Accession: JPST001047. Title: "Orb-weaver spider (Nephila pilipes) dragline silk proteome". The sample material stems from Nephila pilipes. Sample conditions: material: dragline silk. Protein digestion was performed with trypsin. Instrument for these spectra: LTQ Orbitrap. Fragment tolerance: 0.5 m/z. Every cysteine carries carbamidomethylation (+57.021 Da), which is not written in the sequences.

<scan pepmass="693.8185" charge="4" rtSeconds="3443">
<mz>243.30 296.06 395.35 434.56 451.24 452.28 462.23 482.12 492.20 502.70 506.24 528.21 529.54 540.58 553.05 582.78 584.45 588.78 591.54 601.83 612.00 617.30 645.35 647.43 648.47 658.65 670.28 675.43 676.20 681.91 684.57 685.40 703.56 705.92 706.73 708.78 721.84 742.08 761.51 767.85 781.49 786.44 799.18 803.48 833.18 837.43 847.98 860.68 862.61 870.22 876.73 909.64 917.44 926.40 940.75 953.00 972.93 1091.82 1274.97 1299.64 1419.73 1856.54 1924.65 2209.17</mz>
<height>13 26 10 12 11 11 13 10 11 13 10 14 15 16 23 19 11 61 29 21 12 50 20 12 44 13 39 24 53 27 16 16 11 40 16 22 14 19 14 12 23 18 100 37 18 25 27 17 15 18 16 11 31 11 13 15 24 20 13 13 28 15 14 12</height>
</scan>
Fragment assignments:
m/z 395.35: y3
m/z 462.23: b5
m/z 584.45: y11^2
m/z 588.78: b15^2
m/z 591.54: y5
m/z 617.30: b16^2
m/z 645.35: b8-18
m/z 648.47: y6
m/z 681.91: b17^2
m/z 705.92: y14^2
m/z 761.51: y15-18^2
m/z 799.18: y16^2
m/z 803.48: b20^2
m/z 860.68: b22^2
m/z 870.22: y18^2
m/z 940.75: y8 or y20^2
m/z 1091.82: b26^2
m/z 1299.64: b30^2
m/z 1419.73: b18
Peptide: SGYGPGSGSAAAAAAGEGGEGGIEYGPVYGR (confidence 0.90)
Modifications: none | Chemical formula: C118H174N34O44 | Calculated monoisotopic mass: 2771.2423 Da | Precursor mass error: +0.9 ppm | Cleavages seen: 12 of 30 | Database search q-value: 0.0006 | Protein: Major ampullate spidroin 3B variant 1 (MaSp3B1, A0A8X6QY90) | Position in protein: 604-634 | Species: Nephila pilipes | Observed mass: 2771.245 Da